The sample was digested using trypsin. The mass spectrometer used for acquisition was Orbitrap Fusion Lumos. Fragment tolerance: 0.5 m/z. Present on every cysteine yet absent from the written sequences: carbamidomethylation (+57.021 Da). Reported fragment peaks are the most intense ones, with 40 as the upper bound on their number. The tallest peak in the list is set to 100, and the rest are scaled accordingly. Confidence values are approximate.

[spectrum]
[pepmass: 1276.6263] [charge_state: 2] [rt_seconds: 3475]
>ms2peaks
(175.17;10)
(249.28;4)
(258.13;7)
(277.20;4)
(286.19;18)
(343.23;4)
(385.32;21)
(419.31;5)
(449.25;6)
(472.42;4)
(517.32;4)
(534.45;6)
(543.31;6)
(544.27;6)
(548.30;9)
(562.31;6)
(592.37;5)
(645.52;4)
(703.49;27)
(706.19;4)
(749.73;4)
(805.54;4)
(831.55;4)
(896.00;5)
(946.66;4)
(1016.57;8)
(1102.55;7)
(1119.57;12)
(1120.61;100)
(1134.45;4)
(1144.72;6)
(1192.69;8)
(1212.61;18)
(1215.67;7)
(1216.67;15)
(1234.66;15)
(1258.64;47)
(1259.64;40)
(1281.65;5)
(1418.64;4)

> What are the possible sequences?
  VWVYITGVTDHHQNAQPQTMAR | 99%

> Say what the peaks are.
m/z 175.17: y1
m/z 258.13: a2
m/z 286.19: b2
m/z 385.32: b3
m/z 548.30: b4
m/z 703.49: y6
m/z 831.55: y7
m/z 896.00: y16^2+
m/z 946.66: y17^2+
m/z 1016.57: y9
m/z 1144.72: y10
m/z 1281.65: y11
m/z 1418.64: y12

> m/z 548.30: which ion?
The ion at m/z 548.30 is b4, corresponding to the first 4 residues (VWVY), charge 1+.

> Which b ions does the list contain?
b2, b3 and b4.

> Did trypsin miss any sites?
No missed sites.

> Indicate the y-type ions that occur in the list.
y1, y6, y7, y9, y10, y11, y12, y16 and y17.